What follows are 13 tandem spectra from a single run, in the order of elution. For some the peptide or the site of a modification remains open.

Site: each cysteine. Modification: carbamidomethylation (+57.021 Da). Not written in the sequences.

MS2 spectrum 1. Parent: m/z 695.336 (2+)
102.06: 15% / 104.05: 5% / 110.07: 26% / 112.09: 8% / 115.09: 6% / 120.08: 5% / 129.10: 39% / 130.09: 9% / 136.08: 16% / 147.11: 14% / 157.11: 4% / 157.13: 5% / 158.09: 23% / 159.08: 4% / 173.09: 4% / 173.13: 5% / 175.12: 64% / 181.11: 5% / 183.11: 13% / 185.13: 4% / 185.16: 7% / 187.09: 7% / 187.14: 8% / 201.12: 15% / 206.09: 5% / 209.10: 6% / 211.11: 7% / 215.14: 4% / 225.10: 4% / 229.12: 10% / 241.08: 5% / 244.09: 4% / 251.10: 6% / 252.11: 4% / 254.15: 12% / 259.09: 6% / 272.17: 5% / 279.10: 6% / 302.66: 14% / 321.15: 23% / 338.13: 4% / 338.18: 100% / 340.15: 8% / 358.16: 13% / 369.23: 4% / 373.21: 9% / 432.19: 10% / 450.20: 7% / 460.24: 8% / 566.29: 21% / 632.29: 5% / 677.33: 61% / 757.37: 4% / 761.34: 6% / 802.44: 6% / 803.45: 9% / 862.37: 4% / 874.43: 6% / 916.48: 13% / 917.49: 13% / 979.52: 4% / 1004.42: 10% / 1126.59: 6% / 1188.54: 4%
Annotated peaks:
147.11,y1 +K
373.21,y3 +PE
460.24,y4 +S
632.29,y6 +GD
761.34,y7 +E
1004.42,y9 +NE
1188.54,y11 +AL
201.12,b2 +LS
272.17,b3 +A
757.37,b7
129.10,y1-18
130.09,y1-17
183.11,b2-18
254.15,b3-18
173.13,a2
102.06,Imm-E
Ranking:
1. LSALNEEGDSPEK with an M+1 precursor (secure)
Mods: none
Protein match: DCC interacting protein 13 beta (EmuJ_000769900, A0A068Y5Q7)
Protein positions: 659-671
Neutral mass: 1388.657 Da (M+1 peak)

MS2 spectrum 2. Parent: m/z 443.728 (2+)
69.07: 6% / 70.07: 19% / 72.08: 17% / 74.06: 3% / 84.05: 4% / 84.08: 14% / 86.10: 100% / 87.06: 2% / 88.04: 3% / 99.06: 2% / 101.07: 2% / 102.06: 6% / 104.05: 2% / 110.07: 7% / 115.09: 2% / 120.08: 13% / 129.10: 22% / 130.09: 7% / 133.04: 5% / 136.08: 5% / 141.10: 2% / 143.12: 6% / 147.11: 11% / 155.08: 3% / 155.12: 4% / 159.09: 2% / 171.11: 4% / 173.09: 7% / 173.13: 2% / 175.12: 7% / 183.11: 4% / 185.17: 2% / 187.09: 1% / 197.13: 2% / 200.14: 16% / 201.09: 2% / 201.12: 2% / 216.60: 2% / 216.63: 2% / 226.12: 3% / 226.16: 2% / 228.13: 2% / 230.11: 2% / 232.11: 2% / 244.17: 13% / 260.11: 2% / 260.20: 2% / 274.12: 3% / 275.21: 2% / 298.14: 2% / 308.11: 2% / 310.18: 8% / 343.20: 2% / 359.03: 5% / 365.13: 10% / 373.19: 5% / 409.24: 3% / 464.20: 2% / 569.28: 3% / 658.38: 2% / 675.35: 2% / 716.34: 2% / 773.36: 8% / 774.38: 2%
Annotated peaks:
147.11,y1 +K
310.18,y2 +Y
409.24,y3 +V
569.28,y4 +C
716.34,y5 +F
773.36,y6 +G
171.11,b2 +IG
129.10,y1-18
130.09,y1-17
143.12,a2
232.11,internal-CV-28
260.11,internal-CV
308.11,internal-FC
365.13,internal-GFC
464.20,internal-GFCV
72.08,Imm-V
84.08,Imm-K-17
86.10,Imm-L/I
120.08,Imm-F
133.04,Imm-C(cam)
136.08,Imm-Y
Ranking:
1. IGFCVYK (probable)
Mods: only the fixed ones
Protein match: Calpain (EmuJ_000719700, A0A068YBR8)
Protein positions: 477-483
Neutral mass: 885.441 Da
Termini: one end was not made by the enzyme

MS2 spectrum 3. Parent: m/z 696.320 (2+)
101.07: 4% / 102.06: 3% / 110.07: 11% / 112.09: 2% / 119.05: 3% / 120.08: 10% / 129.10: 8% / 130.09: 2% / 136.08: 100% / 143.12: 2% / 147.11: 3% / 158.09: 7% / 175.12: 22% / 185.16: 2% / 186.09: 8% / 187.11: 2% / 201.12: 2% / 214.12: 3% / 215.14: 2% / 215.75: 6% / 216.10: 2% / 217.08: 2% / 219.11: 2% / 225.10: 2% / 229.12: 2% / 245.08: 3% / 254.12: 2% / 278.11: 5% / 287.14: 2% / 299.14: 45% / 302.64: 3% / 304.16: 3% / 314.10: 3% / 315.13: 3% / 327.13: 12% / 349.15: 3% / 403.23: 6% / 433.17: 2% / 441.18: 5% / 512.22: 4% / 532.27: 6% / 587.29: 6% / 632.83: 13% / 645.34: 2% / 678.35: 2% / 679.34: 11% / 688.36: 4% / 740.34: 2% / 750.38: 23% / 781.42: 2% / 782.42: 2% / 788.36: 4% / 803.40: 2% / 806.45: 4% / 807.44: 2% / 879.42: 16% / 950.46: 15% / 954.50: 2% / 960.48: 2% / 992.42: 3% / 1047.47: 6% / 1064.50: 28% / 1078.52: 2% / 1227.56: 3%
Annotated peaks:
175.12,y1 +R
304.16,y2 +E
403.23,y3 +V
532.27,y4 +E
679.34,y5 +F
750.38,y6 +A
879.42,y7 +E
950.46,y8 +A
1064.50,y9 +N
1227.56,y10 +Y
327.13,b2 +YY
441.18,b3 +N
158.09,y1-17
287.14,y2-17
1047.47,y9-17
299.14,a2
186.09,internal-NA
201.12,internal-EV-28
219.11,internal-AF
229.12,internal-EV
278.11,internal-YN
315.13,internal-NAE
349.15,internal-YNA
102.06,Imm-E
112.09,Imm-R-17
120.08,Imm-F
136.08,Imm-Y
Ranking:
1. YYNAEAFEVER with an M+1 precursor (secure)
Mods: none
Neutral mass: 1390.625 Da (M+1 peak)

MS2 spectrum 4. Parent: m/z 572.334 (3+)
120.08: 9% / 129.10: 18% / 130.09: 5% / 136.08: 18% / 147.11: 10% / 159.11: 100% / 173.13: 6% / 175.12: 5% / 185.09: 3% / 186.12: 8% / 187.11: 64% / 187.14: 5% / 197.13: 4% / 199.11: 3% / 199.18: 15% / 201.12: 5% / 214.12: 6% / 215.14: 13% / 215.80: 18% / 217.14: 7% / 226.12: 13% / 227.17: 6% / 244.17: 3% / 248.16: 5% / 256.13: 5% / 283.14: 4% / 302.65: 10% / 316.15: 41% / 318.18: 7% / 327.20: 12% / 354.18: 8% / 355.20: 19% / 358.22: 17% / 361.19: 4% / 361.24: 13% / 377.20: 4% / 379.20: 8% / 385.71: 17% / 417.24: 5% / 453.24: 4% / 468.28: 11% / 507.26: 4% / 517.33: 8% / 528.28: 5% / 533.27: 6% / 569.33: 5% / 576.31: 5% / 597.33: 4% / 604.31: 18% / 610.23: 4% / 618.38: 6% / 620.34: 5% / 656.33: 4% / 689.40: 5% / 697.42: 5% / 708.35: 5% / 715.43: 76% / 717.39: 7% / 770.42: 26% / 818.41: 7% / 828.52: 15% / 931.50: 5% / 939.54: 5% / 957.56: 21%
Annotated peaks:
147.11,y1 +K
318.18,y3 +GN
417.24,y4 +V
770.42,y7 +PQQ
385.71,y7^2+
227.17,b2 +LL
129.10,y1-18
130.09,y1-17
528.28,y5-17
656.33,y6-17
377.20,y7-17^2+
199.18,a2
Ranking:
1. LLPPPSPGALPQQVGNK with an M+2 precursor (favoured)
Neutral mass: 1713.980 Da (M+2 peak)

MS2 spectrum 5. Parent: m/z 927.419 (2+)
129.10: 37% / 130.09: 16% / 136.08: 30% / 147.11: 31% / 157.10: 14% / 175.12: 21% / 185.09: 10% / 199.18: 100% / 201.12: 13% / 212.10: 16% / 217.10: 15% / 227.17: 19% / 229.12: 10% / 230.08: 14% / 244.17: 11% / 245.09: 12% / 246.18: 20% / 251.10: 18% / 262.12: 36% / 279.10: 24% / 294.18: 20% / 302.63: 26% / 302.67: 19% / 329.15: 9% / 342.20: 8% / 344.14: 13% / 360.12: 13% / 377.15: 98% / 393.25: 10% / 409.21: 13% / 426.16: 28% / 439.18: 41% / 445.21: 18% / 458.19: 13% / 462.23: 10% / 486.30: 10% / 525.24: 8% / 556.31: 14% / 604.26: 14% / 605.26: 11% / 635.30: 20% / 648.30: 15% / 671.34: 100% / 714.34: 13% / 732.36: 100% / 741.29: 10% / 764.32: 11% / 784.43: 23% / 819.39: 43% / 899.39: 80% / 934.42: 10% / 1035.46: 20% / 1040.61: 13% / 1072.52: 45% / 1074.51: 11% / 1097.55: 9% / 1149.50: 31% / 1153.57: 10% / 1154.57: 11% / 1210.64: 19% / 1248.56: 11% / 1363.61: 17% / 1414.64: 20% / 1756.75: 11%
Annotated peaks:
147.11,y1 +K
294.18,y2 +F
409.21,y3 +D
635.30,y5 +PE
732.36,y6 +P
819.39,y7 +S
934.42,y8 +D
1035.46,y9 +T
1149.50,y10 +N
1363.61,y12 +DV
262.12,b2 +FN
377.15,b3 +D
605.26,b5 +ID
129.10,y1-18
130.09,y1-17
714.34,y6-18
245.09,b2-17
360.12,b3-17
329.15,internal-DVN
344.14,internal-DID
439.18,internal-PPED
458.19,internal-NDID
Ranking:
1. FNDIDVNTDSPPEDFK with an M+1 precursor (secure)
Mods: none
Protein match: Ubiquitin carboxyl-terminal hydrolase (A0A068Y7V6)
Protein positions: 15-30
Neutral mass: 1852.823 Da (M+1 peak)

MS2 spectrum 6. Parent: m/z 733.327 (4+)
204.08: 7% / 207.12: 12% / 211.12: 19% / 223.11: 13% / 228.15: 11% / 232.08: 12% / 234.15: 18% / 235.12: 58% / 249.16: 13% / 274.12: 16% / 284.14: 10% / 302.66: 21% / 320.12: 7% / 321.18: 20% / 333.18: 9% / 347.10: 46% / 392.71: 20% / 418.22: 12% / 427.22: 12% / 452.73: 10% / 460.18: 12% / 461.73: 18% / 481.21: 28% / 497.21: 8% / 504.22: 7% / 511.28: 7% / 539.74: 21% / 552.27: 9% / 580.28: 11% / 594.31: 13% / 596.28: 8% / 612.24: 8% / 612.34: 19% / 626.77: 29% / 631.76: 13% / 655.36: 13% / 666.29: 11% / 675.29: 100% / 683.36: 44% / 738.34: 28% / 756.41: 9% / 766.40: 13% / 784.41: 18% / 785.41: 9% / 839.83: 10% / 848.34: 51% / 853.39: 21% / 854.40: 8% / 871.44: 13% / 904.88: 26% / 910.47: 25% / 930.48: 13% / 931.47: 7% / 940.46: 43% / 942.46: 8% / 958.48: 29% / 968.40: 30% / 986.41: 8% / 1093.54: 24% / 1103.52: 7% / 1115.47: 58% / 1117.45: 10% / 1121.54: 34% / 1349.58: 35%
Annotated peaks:
234.15,y2 +SK
321.18,y3 +S
481.21,y4 +C
580.28,y5 +V
738.34,y7 +GT
968.40,y9 +DD
1115.47,y10 +F
626.77,y11^2+ +H
1349.58,y12 +P
675.29,y12^2+
848.34,y15^2+ +CAD
904.88,y16^2+ +I
986.41,y17^2+ +Y
228.15,b2 +AR
511.28,b4 +PW
683.36,b6 +TA
784.41,b7 +T
392.71,b7^2+
871.44,b8 +S
958.48,b9 +S
1121.54,b10 +Y
666.29,y12-18^2+
839.83,y15-17^2+
211.12,b2-17
594.31,b5-18
333.18,b6-18^2+
766.40,b7-18
427.22,b8-18^2+
940.46,b9-18
552.27,b10-18^2+
655.36,a6
930.48,a9
1093.54,a10
204.08,internal-CA-28
207.12,internal-PH-28
232.08,internal-CA
235.12,internal-PH
274.12,internal-IC
284.14,internal-PW
347.10,internal-CAD
460.18,internal-ICAD
497.21,internal-DPHF
612.24,internal-PHFDD
Ranking:
1. ARPWTATSSYICADPHFDDGTVCSSK with an M+1 precursor (secure)
Mods: only the fixed ones
Protein match: Expressed conserved protein (EmuJ_000858600, A0A068YFK9)
Protein positions: 209-234
Neutral mass: 2929.279 Da (M+1 peak)

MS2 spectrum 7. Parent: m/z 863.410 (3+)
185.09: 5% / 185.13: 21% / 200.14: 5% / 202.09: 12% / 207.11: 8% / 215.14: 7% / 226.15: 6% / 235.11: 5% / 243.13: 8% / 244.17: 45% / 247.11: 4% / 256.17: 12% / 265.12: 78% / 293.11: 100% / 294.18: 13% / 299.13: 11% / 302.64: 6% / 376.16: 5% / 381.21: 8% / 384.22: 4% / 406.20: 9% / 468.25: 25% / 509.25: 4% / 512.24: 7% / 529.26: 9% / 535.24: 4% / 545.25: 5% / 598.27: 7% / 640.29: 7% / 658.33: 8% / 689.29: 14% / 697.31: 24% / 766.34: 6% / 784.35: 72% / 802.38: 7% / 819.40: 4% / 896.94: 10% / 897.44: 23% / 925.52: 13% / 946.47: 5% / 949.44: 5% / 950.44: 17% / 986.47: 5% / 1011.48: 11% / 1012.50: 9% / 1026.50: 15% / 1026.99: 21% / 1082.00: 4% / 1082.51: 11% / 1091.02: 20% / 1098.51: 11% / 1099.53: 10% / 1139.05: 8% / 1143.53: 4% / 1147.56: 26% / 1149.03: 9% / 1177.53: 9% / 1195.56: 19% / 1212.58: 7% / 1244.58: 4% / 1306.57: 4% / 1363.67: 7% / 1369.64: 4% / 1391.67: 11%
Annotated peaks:
294.18,y2 +FK
381.21,y3 +S
468.25,y4 +S
640.29,y6 +GD
697.31,y7 +G
784.35,y8 +S
897.44,y9 +I
1011.48,y10 +N
1098.51,y11 +S
1195.56,y12 +P
1369.64,y14 +SS
896.94,y18^2+
1026.50,y20^2+ +CV
1091.02,y21^2+ +E
1147.56,y22^2+ +I
293.11,b2 +YE
406.20,b3 +I
535.24,b4 +E
950.44,b7 +CVR
1391.67,b12
766.34,y8-18
1082.51,y21-17^2+
1139.05,y22-17^2+
265.12,a2
1363.67,a12
185.09,internal-SP
207.11,internal-SF-28
215.14,internal-EI-28
235.11,internal-SF
243.13,internal-EI
299.13,internal-PSN
545.25,internal-ECVR
1026.99,y20^2+ isotope
Ranking:
1. YEIECVRPGLSSPSNISGGDSSFK with an M+2 precursor (secure)
Mods: only the fixed ones
Protein match: Expressed conserved protein (EmuJ_000470500, A0A068Y2Z9)
Protein positions: 471-494
Neutral mass: 2587.208 Da (M+2 peak)

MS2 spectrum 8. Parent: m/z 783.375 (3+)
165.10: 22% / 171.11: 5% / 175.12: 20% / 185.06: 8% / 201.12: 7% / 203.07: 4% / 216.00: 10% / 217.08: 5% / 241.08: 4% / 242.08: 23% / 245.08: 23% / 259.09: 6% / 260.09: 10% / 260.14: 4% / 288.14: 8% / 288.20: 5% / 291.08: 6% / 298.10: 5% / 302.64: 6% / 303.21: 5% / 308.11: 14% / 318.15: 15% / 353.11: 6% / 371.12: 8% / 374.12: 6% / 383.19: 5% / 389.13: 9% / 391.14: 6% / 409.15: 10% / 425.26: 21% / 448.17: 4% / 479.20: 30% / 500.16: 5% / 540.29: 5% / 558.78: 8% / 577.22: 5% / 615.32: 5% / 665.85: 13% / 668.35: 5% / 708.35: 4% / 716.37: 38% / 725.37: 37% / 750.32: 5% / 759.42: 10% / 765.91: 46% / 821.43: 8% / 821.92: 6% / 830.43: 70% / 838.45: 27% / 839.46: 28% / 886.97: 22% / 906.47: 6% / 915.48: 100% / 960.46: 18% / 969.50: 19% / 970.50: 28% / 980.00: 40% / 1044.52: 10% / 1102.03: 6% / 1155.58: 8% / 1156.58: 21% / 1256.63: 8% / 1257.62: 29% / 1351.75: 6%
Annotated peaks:
175.12,y1 +R
479.20,y4 +CSG
750.32,y7 +GVD
960.46,y9 +PL
558.78,y10^2+ +R
615.32,y11^2+ +I
665.85,y12^2+ +T
716.37,y13^2+ +T
765.91,y14^2+ +V
830.43,y15^2+ +E
886.97,y16^2+ +L
915.48,y17^2+ +G
980.00,y18^2+ +E
1044.52,y19^2+ +E
260.09,b3 +GSD
389.13,b4 +E
821.43,y15-18^2+
821.92,y15-17^2+
906.47,y17-18^2+
242.08,b3-18
371.12,b4-18
500.16,b5-18
171.11,internal-GL
185.06,internal-SD-18
201.12,internal-VT
203.07,internal-SD
217.08,internal-DE-28
241.08,internal-EE-18
245.08,internal-DE
259.09,internal-EE
374.12,internal-DEE
Ranking:
1. GSDEEGLEVTTIRPLGVDCSGR with an M+1 precursor (secure)
Mods: only the fixed ones
Protein match: Expressed conserved protein (EmuJ_000180300, A0A087W0I5)
Protein positions: 558-579
Neutral mass: 2347.103 Da (M+1 peak)

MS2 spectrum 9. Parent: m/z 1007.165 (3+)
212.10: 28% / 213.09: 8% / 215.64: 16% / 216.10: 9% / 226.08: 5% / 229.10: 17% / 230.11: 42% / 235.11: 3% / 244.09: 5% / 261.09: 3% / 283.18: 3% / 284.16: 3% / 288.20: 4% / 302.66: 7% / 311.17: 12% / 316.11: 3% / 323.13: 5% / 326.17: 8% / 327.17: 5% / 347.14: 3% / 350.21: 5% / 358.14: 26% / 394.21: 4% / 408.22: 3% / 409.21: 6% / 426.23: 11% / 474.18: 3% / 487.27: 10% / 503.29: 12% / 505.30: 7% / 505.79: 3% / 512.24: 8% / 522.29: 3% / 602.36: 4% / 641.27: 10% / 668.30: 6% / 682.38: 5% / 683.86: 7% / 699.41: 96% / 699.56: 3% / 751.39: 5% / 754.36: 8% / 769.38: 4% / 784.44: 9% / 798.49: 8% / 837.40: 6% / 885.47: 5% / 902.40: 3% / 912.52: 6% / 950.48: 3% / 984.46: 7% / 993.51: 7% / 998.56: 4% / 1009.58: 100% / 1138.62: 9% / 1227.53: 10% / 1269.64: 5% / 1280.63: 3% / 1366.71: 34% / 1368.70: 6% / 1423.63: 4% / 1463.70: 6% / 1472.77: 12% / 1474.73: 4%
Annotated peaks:
288.20,y2 +IR
503.29,y4 +SQ
602.36,y5 +V
699.41,y6 +P
350.21,y6^2+
798.49,y7 +V
912.52,y8 +N
1009.58,y9 +P
505.30,y9^2+
1138.62,y10 +E
1269.64,y11 +M
1366.71,y12 +P
683.86,y12^2+
230.11,b2 +TQ
327.17,b3 +P
426.23,b4 +V
751.39,b7 +PDI
1280.63,b12
682.38,y6-17
212.10,b2-18
213.09,b2-17
408.22,b4-18
409.21,b4-17
216.10,internal-SQ
226.08,internal-EN-18
229.10,internal-PM
244.09,internal-EN
261.09,internal-ME
284.16,internal-PVS
311.17,internal-PNV
316.11,internal-GEE
326.17,internal-PDI
358.14,internal-EPM
474.18,internal-TENE
512.24,internal-PDIGE
522.29,internal-PVPDI
641.27,internal-PDIGEE
668.30,internal-PMEPNV
Ranking:
1. TQPVPDIGEEITENEPMEPNVPVSQIR with an M+1 precursor (secure)
Mods: none
Protein match: Glycylpeptide N-tetradecanoyltransferase (EmuJ_000721200, A0A068YBS9)
Protein positions: 80-106
Neutral mass: 3018.473 Da (M+1 peak)

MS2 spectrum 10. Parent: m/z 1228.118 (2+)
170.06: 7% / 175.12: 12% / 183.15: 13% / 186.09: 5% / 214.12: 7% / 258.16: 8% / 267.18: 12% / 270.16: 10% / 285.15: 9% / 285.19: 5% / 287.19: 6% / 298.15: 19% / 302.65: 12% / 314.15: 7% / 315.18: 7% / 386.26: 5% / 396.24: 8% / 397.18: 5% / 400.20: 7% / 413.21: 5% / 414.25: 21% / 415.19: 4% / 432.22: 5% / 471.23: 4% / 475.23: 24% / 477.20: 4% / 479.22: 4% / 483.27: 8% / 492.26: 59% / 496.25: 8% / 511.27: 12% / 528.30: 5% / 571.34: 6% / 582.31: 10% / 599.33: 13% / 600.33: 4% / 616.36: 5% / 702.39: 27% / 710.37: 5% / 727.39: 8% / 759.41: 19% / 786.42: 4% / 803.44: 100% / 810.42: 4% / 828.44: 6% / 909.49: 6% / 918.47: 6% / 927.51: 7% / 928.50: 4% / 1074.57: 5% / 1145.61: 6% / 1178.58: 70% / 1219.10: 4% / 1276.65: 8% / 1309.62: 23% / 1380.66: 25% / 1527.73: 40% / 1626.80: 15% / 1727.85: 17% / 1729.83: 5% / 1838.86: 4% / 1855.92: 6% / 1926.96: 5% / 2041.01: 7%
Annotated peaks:
175.12,y1 +R
492.26,y4 +PGY
702.39,y6 +PI
803.44,y7 +T
918.47,y8 +D
1178.58,y10 +PY
1309.62,y11 +M
1380.66,y12 +A
1527.73,y13 +F
1626.80,y14 +V
1727.85,y15 +T
1855.92,y16 +Q
1926.96,y17 +A
2041.01,y18 +N
315.18,b2 +KW
414.25,b3 +V
528.30,b4 +N
599.33,b5 +A
727.39,b6 +Q
828.44,b7 +T
927.51,b8 +V
1074.57,b9 +F
1145.61,b10 +A
1276.65,b11 +M
475.23,y4-17
786.42,y7-17
1838.86,y16-17
298.15,b2-17
396.24,b3-18
511.27,b4-17
582.31,b5-17
710.37,b6-17
810.42,b7-18
909.49,b8-18
287.19,a2
386.26,a3
571.34,a5
1219.10,parent-17^2+
186.09,internal-NA
214.12,internal-VN
285.15,internal-VNA
314.15,internal-NAQ
400.20,internal-WVN
413.21,internal-VNAQ
415.19,internal-NAQT
471.23,internal-WVNA
477.20,internal-PYDT
Ranking:
1. KWVNAQTVFAMPYDTPIPGYR with an M+1 precursor (secure)
Mods: none
Neutral mass: 2454.221 Da (M+1 peak)

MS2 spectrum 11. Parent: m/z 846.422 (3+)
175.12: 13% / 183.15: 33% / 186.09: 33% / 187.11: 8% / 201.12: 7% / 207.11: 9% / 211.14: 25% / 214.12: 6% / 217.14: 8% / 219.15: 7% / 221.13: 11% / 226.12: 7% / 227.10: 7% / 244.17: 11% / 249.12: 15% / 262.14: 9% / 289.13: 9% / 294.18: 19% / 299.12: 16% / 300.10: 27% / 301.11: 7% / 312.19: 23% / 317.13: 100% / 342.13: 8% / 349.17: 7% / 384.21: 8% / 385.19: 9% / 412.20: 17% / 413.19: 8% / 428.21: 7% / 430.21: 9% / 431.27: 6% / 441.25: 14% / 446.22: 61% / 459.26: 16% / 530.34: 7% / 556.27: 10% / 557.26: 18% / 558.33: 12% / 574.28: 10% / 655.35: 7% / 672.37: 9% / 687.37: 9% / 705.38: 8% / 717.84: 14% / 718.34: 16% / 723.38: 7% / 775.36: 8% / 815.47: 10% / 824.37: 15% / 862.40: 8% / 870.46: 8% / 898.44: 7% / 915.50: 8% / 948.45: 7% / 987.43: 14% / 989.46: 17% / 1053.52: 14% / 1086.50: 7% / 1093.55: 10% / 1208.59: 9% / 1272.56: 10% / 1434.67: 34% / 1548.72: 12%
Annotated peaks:
262.14,y2 +DK
349.17,y3 +S
446.22,y4 +P
574.28,y5 +Q
687.37,y6 +I
815.47,y7 +K
1093.55,y9 +YD
1208.59,y10 +D
1434.67,y12 +PE
717.84,y12^2+
1548.72,y13 +N
948.45,y16^2+ +TFV
1053.52,y18^2+ +PL
186.09,b2 +QG
317.13,b3 +M
430.21,b4 +L
428.21,y4-18
556.27,y5-18
557.26,y5-17
299.12,b3-18
300.10,b3-17
412.20,b4-18
723.38,b7-18
870.46,b8-18
289.13,a3
183.15,internal-LP-28
211.14,internal-LP
214.12,internal-VN
221.13,internal-TF-28
226.12,internal-QP
227.10,internal-PE
249.12,internal-TF
294.18,internal-PLT-18
312.19,internal-PLT
342.13,internal-PED
459.26,internal-PLTF
672.37,internal-PLTFVN
718.34,y12^2+ isotope
Ranking:
1. QGMLPLTFVNPEDYDKIQPSDK with an M+2 precursor (secure)
Mods: none
Protein match: Aconitate hydratase, mitochondrial (EmuJ_000158800, A0A087VZY6)
Protein positions: 700-721
Neutral mass: 2536.244 Da (M+2 peak)

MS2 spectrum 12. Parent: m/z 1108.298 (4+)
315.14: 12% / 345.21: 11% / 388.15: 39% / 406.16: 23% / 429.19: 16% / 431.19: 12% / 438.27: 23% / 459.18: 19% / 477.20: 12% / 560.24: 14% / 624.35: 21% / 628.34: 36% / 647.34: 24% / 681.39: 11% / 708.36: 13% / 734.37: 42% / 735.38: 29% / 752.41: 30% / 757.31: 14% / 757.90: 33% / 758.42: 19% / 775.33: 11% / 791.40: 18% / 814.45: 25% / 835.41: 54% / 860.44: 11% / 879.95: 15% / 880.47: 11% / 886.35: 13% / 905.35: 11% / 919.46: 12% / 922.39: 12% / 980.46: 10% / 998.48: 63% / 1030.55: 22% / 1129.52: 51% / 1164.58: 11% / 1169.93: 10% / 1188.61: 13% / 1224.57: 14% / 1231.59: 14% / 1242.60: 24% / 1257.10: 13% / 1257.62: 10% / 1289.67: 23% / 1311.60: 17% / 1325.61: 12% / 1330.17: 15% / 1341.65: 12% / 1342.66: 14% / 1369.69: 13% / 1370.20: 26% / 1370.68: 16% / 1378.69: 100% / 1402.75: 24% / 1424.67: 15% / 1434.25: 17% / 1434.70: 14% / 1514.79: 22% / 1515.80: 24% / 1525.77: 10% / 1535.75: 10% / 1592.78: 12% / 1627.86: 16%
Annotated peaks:
345.21,y3 +TPK
647.34,y7
734.37,y8 +S
835.41,y9 +T
998.48,y10 +Y
1129.52,y11 +M
1242.60,y12 +I
1341.65,y13 +V
1525.77,y15 +LA
1330.17,y25^2+
1378.69,y26^2+ +P
919.46,y26^3+
1535.75,y28^2+ +WQ
1592.78,y29^2+ +N
1169.93,y32^3+ +PLI
406.16,b3 +EEF
477.20,b4 +A
922.39,b8
980.46,y10-18
1224.57,y12-18
1369.69,y26-18^2+
1370.20,y26-17^2+
388.15,b3-18
459.18,b4-18
560.24,b5-18
775.33,b7-18
905.35,b8-17
315.14,internal-WQ
429.19,internal-NWQ
624.35,internal-PLINW
752.41,internal-PLINWQ
1342.66,y13 isotope
Ranking:
1. EEFATNTEPLINWQPPAEERPKPNDLAVIMYTSGSTGTPK with an M+1 precursor (probable)
Mods: none
Protein match: long-chain-fatty-acid--CoA ligase (EmuJ_000376500, A0A068XW80)
Protein positions: 309-348
Neutral mass: 4429.163 Da (M+1 peak)

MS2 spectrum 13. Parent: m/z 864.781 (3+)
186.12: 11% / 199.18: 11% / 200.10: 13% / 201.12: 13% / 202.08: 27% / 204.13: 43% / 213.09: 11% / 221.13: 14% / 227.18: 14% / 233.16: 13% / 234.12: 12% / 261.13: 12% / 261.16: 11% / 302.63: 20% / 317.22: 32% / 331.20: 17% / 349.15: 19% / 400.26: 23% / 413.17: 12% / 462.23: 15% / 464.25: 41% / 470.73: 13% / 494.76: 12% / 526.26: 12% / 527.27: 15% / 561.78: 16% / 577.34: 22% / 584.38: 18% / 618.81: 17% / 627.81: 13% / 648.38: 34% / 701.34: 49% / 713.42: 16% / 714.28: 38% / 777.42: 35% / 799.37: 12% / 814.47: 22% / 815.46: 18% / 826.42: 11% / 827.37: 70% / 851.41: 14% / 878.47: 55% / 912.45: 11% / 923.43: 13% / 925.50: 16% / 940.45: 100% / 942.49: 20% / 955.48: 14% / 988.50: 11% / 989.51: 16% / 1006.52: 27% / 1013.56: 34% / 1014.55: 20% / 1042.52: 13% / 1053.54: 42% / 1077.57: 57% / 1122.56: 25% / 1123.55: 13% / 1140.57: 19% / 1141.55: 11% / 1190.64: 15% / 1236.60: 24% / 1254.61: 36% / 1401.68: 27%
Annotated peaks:
204.13,y2 +GK
317.22,y3 +L
464.25,y4 +M(+15.99)
577.34,y5 +L
648.38,y6 +A
777.42,y7 +E
878.47,y8 +T
1006.52,y9 +Q
1077.57,y10 +A
1190.64,y11 +L
714.28,b6
827.37,b7 +I
940.45,b8 +L
470.73,b8^2+
1053.54,b9 +L
527.27,b9^2+
1140.57,b10 +S
1254.61,b11 +N
627.81,b11^2+
1401.68,b12 +F
701.34,b12^2+
186.12,y2-18
400.26,y4-64
814.47,y8-64
494.76,y9-18^2+
1013.56,y10-64
923.43,b8-17
1122.56,b10-18
1123.55,b10-17
561.78,b10-18^2+
1236.60,b11-18
618.81,b11-18^2+
799.37,a7
912.45,a8
199.18,internal-IL-28
200.10,internal-AQ
201.12,internal-LS
202.08,internal-SN
227.18,internal-IL
233.16,internal-FL-28
261.13,internal-LM(+15.99)
261.16,internal-FL
349.15,internal-SNF
Ranking:
1. NGEFHEILLSNFLAQTEALM(+15.99)LGK with an M+1 precursor (secure)
Mods: oxidation on M20
Protein match: Glucose-6-phosphate isomerase (PGI, A7LKP5)
Protein positions: 409-431
Neutral mass: 2591.321 Da (M+1 peak)

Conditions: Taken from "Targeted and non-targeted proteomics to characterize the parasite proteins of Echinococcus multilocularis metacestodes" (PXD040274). The material is from Echinococcus multilocularis. Proteins were subjected to digestion with trypsin. The experiment used HCD for fragmentation.